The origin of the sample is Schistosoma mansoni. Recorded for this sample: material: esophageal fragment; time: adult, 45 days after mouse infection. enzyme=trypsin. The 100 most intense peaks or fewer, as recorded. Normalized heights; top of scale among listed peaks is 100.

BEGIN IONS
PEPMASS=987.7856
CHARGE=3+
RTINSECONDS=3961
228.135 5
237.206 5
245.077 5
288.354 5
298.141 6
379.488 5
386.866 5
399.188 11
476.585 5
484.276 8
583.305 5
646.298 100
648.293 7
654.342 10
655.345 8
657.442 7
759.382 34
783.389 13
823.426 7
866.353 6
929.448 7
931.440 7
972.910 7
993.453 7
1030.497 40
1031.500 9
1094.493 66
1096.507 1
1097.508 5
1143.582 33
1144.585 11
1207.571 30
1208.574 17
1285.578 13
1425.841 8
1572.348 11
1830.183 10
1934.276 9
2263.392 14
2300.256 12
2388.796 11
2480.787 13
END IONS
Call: TPAELAAEANEADDENILTSM(ox)LPENMR
Match probability: 90%
Modified residues: oxidation on M21; Monoisotopic mass: 2960.3379 Da; Mass error: -1.0 ppm; Matched intensity: 71%; Protein: Complexin, putative (A0A3Q0KFR3); Protein's organism: Schistosoma mansoni
Ions assigned: [(646.298, "y5"), (1094.493, "y9"), (1030.497, "y9-CH4SO"), (759.382, "y6"), (1143.582, "y10-CH4SO"), (1207.571, "y10"), (1208.574, "y10 iso1"), (783.389, "b8"), (1144.585, "y10-CH4SO iso1"), (399.188, "b4"), (654.342, "b7"), (1031.500, "y9-CH4SO iso1"), (655.345, "b7 iso1"), (929.448, "y8-CH4SO"), (993.453, "y8"), (298.141, "internal PAE"), (228.135, "internal NI"), (245.077, "internal DE"), (1097.508, "b11"), (583.305, "b6")]